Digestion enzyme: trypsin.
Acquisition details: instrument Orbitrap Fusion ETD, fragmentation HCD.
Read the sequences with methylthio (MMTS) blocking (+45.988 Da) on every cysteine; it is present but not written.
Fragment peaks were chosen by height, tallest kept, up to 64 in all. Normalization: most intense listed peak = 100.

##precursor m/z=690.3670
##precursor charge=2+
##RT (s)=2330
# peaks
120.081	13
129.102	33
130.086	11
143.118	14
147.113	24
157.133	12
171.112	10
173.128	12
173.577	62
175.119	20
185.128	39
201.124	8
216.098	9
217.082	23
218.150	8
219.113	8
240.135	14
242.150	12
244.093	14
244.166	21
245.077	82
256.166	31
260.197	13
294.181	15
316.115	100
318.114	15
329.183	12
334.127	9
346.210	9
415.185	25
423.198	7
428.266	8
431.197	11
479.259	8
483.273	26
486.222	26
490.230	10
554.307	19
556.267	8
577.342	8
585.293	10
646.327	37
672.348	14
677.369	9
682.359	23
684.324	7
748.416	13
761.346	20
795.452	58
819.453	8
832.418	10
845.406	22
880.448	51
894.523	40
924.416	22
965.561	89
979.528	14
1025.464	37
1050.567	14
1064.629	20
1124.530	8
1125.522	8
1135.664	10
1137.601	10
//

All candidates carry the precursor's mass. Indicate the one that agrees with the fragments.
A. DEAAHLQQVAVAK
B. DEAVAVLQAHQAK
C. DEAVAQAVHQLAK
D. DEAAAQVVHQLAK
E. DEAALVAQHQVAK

B, DEAVAVLQAHQAK. Matched fragment ions of the b and y series: 6 for A, 16 for B, 11 for C, 6 for D and 6 for E.

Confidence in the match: near certain
Ion assignments: y1-H2O = 129.102; y1-NH3 = 130.086; int(AV-CO) = 143.118; y1 = 147.113; int(AV) = 171.112; y2-NH3 = 201.124; a2 = 217.082; y2 = 218.150; int(LQ) = 242.150; b2 = 245.077; b3 = 316.115; y3-NH3 = 329.183; y3 = 346.210; b4 = 415.185; y4 = 483.273; b5 = 486.222; y5 = 554.307; b6 = 585.293; y6 = 682.359; y7 = 795.452; b9-NH3 = 880.448; y8 = 894.523; y9 = 965.561; y10 = 1064.629; y11 = 1135.664